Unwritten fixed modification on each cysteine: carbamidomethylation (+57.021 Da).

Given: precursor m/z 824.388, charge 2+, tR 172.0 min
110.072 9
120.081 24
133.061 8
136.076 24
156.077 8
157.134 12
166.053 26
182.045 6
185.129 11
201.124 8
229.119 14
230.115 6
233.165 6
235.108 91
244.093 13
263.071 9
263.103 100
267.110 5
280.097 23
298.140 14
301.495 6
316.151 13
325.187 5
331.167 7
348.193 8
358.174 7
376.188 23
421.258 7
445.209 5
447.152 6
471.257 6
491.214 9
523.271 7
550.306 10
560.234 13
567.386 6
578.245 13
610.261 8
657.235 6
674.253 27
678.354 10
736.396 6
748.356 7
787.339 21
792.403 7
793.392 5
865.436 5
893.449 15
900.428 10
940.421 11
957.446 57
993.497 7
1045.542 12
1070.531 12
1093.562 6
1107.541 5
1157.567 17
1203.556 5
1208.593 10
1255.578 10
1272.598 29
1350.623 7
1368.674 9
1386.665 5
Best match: DFIDSLGLLHEQNM[Oxidation] (almost certain)
Chemical formula: C71H110N18O25S
Intensity explained: 75%
Cleavages seen: 10 of 13
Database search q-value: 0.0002
Neutral mass: 1646.761 Da
Cleavage: one end was not made by the enzyme
Peak assignments: [(166.053, "y(1)"), (280.097, "y(2)"), (674.253, "y(5)"), (787.339, "y(6)"), (900.428, "y(7)"), (957.446, "y(8)"), (1070.531, "y(9)"), (1157.567, "y(10)"), (1272.598, "y(11)"), (263.103, "b(2)"), (376.188, "b(3)"), (491.214, "b(4)"), (578.245, "b(5)"), (748.356, "b(7)"), (1368.674, "b(12)"), (263.071, "y(2)-NH3"), (610.261, "y(5)-CH4SO"), (657.235, "y(5)-NH3"), (893.449, "y(8)-CH4SO"), (940.421, "y(8)-NH3"), (1208.593, "y(11)-CH4SO"), (1255.578, "y(11)-NH3"), (358.174, "b(3)-H2O"), (560.234, "b(5)-H2O"), (1093.562, "b(10)-H2O"), (235.108, "a(2)"), (348.193, "a(3)"), (201.124, "int(SL)"), (229.119, "int(ID)"), (267.110, "int(HE)"), (298.140, "int(IDS-H2O)"), (316.151, "int(IDS)"), (421.258, "int(GLLH)"), (110.072, "imm H"), (120.081, "imm F")]

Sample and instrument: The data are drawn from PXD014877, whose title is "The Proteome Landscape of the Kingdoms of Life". Recorded for this sample: organism: Gallus gallus; fraction: high-pH fraction 7. The protease used was trypsin. These are HCD spectra acquired on Q Exactive.